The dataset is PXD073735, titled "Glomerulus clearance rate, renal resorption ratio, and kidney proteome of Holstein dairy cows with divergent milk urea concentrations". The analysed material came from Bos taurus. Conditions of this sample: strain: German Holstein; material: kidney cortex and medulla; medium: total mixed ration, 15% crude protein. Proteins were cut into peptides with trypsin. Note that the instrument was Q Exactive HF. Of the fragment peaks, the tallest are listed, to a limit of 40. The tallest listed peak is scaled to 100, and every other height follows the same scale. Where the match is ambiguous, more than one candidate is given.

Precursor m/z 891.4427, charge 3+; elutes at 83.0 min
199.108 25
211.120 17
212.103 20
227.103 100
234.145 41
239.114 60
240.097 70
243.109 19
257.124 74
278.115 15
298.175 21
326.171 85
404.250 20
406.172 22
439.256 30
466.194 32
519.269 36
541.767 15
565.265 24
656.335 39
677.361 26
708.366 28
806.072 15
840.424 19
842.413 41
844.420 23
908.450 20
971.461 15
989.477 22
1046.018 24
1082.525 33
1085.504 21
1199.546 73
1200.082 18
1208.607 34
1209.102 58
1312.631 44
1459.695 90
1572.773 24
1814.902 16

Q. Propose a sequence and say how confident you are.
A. QQPEVLYNQIFINNEWHDAVSK, 99%

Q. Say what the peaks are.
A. 227.103: internal PE, 1459.695: y(12), 326.171: internal PEV, 257.124: b(2), 1199.546: y(10), 240.097: b(2)-NH3, 239.114: b(2)-H2O, 1209.102: y(20)++ isotope, 1312.631: y(11), 234.145: y(2), 842.413: y(7), 656.335: y(6), 1208.607: y(20)++, 1082.525: b(9)-H2O, 466.194: b(4)-NH3, 439.256: internal PEVL, 677.361: b(6)-H2O, 199.108: internal PE-CO, 565.265: b(5)-NH3, 1572.773: y(13), 1046.018: y(17)++, 406.172: internal YNQ, 989.477: y(16)++, 1085.504: y(9), 404.250: y(4), 840.424: b(7)-H2O, 243.109: internal NQ, 1200.082: y(20)-NH3++, 1814.902: y(15), 971.461: y(8), 278.115: internal YN, 806.072: y(20)+++